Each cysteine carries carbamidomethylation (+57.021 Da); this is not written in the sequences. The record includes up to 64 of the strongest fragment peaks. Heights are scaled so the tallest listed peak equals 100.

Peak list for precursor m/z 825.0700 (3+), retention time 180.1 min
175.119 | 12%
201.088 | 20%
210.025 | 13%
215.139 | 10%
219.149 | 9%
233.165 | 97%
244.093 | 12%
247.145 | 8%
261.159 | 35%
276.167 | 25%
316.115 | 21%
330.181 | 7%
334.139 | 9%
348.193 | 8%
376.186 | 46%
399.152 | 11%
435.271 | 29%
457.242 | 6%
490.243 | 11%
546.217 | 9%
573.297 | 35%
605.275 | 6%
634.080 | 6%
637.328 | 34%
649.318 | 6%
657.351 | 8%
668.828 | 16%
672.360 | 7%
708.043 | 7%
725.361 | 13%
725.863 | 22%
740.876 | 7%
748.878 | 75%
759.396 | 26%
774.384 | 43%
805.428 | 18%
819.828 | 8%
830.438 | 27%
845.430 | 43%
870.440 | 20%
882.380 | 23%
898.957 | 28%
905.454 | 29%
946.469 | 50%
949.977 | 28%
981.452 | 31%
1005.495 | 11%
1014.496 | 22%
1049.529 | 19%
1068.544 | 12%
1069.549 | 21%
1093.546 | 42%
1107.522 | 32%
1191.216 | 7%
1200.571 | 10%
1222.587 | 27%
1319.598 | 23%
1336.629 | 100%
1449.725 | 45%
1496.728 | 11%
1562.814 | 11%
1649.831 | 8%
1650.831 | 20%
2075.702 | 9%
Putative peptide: IFDAETFSLINEFTAHSDFIR, 99%
Elemental formula: C114H165N27O35; Monoisotopic mass: 2472.1961 Da; Precursor mass error: -3.2 ppm; Explained intensity: 57%; Observed mass: 2472.188 Da
Identified fragments:
ion	m/z
y1	175.119
int(AE)	201.088
a2	233.165
int(NE)	244.093
b2	261.159
int(DAE)	316.115
int(FDA)	334.139
a3	348.193
b3	376.186
y3	435.271
y5	637.328
y11(2+)	668.828
y12(2+)	725.361
y12(2+)+i	725.863
y6	774.384
y7	845.430
y15(2+)	898.957
y8	946.469
y17-17(2+)	1005.495
y18(2+)	1049.529
y9	1093.546
y10	1222.587
y11-17	1319.598
y11	1336.629
y12	1449.725
y13	1562.814
y14	1649.831

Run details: The origin of the sample is Caenorhabditis elegans. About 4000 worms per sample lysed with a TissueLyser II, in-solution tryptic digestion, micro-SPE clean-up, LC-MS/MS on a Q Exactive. Recorded for this sample: material: whole worms; extract: tryptic digest of worm lysate. Proteolysis was carried out with trypsin. Spectra were acquired on Q Exactive.